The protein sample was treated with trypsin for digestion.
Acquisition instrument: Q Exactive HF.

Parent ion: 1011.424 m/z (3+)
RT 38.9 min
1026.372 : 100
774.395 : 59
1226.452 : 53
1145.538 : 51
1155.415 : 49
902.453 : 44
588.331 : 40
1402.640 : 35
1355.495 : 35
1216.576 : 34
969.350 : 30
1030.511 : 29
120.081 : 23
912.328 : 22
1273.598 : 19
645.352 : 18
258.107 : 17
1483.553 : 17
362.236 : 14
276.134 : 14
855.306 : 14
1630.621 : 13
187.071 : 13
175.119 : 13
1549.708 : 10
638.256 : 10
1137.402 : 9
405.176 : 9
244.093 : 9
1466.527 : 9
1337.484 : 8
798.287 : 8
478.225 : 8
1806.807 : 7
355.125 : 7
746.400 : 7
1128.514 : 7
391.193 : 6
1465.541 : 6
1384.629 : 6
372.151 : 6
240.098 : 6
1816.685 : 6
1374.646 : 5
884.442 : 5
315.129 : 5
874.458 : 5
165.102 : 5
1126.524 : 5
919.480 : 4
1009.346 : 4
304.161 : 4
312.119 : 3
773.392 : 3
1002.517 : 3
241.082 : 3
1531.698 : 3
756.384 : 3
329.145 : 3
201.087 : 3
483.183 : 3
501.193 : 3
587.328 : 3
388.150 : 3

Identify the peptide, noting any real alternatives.
#1 [TMTpro]-GPEGEQQDAGEFQEAEGGGGC[Carbamidomethyl]C[Carbamidomethyl]SSER, probability 99%

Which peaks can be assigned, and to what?
m/z 120.08: Imm-F
m/z 175.12: y1
m/z 187.07: internal EG
m/z 201.09: internal EA
m/z 240.10: internal EQ-H2O
m/z 244.09: internal QD
m/z 258.11: internal EQ
m/z 276.13: internal FQ
m/z 304.16: y2
m/z 315.13: internal GEQ
m/z 329.15: internal QEA
m/z 362.24: b1
m/z 372.15: internal QQD
m/z 391.19: y3
m/z 405.18: internal EFQ
m/z 478.23: y4
m/z 501.19: internal EQQD
m/z 588.33: b3
m/z 638.26: y5
m/z 645.35: b4
m/z 746.40: a5
m/z 756.38: b5-H2O
m/z 774.40: b5
m/z 798.29: y6
m/z 855.31: y7
m/z 874.46: a6
m/z 884.44: b6-H2O
m/z 902.45: b6
m/z 912.33: y8
m/z 969.35: y9
m/z 1002.52: a7
m/z 1009.35: y10-NH3
m/z 1026.37: y10
m/z 1030.51: b7
m/z 1128.51: b8-NH3
m/z 1137.40: y11-H2O
m/z 1145.54: b8
m/z 1155.42: y11
m/z 1216.58: b9
m/z 1226.45: y12
m/z 1273.60: b10
m/z 1337.48: y13-H2O
m/z 1355.50: y13
m/z 1374.65: a11
m/z 1384.63: b11-H2O
m/z 1402.64: b11
m/z 1465.54: y14-H2O
m/z 1466.53: y14-NH3
m/z 1483.55: y14
m/z 1531.70: b12-H2O
m/z 1549.71: b12
m/z 1630.62: y15
m/z 1806.81: b14
m/z 1816.69: y17

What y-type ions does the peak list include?
y1, y2, y3, y4, y5, y6, y7, y8, y9, y10, y11, y12, y13, y14, y15 and y17.

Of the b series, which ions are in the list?
b1, b3, b4, b5, b6, b7, b8, b9, b10, b11, b12 and b14.

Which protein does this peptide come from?
Potassium voltage-gated channel subfamily A member 6 (Kcna6, P17659), residues 17 to 42.